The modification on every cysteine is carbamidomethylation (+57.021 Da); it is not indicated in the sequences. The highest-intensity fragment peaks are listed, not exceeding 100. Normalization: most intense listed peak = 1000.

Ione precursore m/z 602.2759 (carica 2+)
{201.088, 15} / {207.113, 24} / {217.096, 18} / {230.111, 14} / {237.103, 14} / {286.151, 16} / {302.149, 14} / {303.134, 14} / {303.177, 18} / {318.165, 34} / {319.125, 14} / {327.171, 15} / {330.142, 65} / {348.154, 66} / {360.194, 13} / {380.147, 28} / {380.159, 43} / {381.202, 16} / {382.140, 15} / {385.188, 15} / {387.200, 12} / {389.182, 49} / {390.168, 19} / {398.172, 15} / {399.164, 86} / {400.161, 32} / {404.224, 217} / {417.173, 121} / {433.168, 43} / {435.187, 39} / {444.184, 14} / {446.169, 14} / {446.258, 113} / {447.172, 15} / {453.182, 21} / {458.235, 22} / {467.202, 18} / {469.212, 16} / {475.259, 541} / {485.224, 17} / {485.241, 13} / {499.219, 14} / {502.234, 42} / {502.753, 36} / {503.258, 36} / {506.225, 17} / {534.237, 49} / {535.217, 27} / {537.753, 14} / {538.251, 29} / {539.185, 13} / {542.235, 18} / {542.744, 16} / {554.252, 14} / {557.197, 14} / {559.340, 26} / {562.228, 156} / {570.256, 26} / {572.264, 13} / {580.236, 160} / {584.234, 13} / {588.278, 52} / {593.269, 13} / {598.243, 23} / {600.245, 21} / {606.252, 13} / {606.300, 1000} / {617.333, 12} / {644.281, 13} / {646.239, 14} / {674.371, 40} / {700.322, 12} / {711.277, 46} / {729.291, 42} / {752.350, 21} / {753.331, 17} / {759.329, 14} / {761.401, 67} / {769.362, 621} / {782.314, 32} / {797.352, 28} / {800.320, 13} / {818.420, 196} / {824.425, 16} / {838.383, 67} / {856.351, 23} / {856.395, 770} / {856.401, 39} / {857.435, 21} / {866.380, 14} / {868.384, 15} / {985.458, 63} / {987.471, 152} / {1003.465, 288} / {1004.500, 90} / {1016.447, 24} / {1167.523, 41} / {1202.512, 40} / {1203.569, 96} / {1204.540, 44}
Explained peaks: y2 +QR (303.177); y3 +T (404.224); y4 +A (475.259); y5 +M (606.300); y6 +Y (769.362); y6^2 (385.188); y7 +S (856.401); y8 +F (1003.465); y8^2 (502.234); y9^2 +A (537.753); b2 +EA (201.088); b3 +F (348.154); b4 +S (435.187); b5 +Y (598.243); b6 +M (729.291); b7 +A (800.320); y2-NH3 (286.151); y3-NH3 (387.200); y4-NH3 (458.235); y7-H2O (838.383); y8-H2O (985.458); b3-H2O (330.142); b4-H2O (417.173); b5-H2O (580.236); b6-H2O (711.277); b7-H2O (782.314); a5 (570.256); prec-H2O^2 (593.269); TQ internal (230.111); FSY-H2O internal (380.159); SYM internal (382.140); FSY internal (398.172); SYMA internal (453.182)
Proposed sequence: EAFSYMATQR
Certainty: 99%
Modifications: none
Molecular formula: C52H78N14O17S
Mass error: -1.5 ppm
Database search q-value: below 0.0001
Measured neutral mass: 1202.537 Da
Residues the ladder does not order: Q9-R10

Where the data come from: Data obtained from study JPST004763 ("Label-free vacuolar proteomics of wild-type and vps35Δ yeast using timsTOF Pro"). Sample from Saccharomyces cerevisiae. Recorded for this sample: strain: BY4741; material: isolated vacuoles; genotype: vps35 deletion; time: stationary phase. The digestion used trypsin. Instrument | timsTOF Pro.